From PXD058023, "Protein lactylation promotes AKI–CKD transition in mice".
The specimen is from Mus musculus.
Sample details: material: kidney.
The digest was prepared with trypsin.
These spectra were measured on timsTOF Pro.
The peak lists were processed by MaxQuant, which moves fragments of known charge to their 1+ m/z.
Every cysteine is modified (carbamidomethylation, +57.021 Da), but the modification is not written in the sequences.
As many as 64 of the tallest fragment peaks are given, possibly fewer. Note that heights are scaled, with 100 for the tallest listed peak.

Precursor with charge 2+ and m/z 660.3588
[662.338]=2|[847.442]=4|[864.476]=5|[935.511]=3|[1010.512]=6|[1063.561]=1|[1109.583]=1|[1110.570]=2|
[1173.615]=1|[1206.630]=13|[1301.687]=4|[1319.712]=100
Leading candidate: LPVYNK[hydroxyisobutyryl]SAWR (less likely, 35%)
Neutral mass: 1318.703 Da
Marked peaks:
m/z 847.442: y6
m/z 1010.512: y7
m/z 1109.583: y8
m/z 1206.630: y9
m/z 1319.712: precursor